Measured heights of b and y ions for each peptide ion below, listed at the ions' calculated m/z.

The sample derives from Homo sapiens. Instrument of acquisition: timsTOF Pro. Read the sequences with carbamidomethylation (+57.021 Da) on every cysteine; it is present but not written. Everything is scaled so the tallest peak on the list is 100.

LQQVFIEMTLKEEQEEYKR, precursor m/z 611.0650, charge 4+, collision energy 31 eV
726.870; 100 <y11^2>
856.912; 71 <y13^2>
676.346; 59 <y10^2>
1036.522; 56 <y16^2>
859.445; 53 <b14^2>
370.208; 52 <b3>
1238.601; 44 <y9>
986.988; 40 <y15^2>
619.804; 40 <y9^2>
792.390; 38 <y12^2>
988.488; 36 <b16^2>
1110.506; 35 <y8>
913.454; 32 <y14^2>
724.362; 32 <y5>
981.464; 26 <y7>
595.320; 23 <y4>
616.345; 15 <b5>

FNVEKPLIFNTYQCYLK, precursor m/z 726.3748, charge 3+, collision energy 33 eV
262.119; 100 <b2>
874.413; 79 <y6>
488.234; 67 <y7^2>
583.291; 66 <y4>
958.503; 60 <y15^2>
652.356; 54 <b11^2>
941.545; 54 <b8>
1349.656; 54 <y10>
908.969; 53 <y14^2>
618.790; 53 <y9^2>
1015.524; 52 <y16^2>
844.447; 49 <y13^2>
959.464; 46 <b15^2>
423.260; 42 <y3>
601.832; 42 <b10^2>
361.187; 41 <b3>
828.461; 37 <b7>
715.377; 37 <b6>
1016.006; 37 <b16^2>
975.460; 33 <y7>
1202.657; 31 <b10>
545.255; 28 <y8^2>
711.349; 26 <y5>
490.230; 22 <b4>
1089.503; 22 <y8>
1088.614; 19 <b9>
1236.572; 11 <y9>
1303.704; 5 <b11>

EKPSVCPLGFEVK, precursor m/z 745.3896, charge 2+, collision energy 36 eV
1232.634; 100 <y11>
789.451; 85 <y7>
949.481; 55 <y8>
375.224; 24 <y3>
1135.582; 21 <y10>
579.314; 18 <y5>
1048.550; 18 <y9>
692.398; 17 <y6>
1115.555; 17 <b10>
246.181; 15 <y2>
258.145; 14 <b2>
701.329; 13 <b6>
541.298; 12 <b5>
911.466; 10 <b8>
442.230; 9 <b4>
522.292; 8 <y4>
355.198; 8 <b3>
1244.598; 8 <b11>
968.487; 4 <b9>
798.381; 3 <b7>
1343.666; 2 <b12>

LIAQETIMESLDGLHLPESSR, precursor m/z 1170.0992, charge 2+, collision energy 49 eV
575.278; 100 <y5>
1029.529; 80 <b9>
769.445; 70 <b7>
995.527; 70 <y9>
656.361; 61 <b6>
938.505; 54 <y8>
688.362; 51 <y6>
825.421; 50 <y7>
1310.670; 42 <y12>
1651.836; 12 <b15>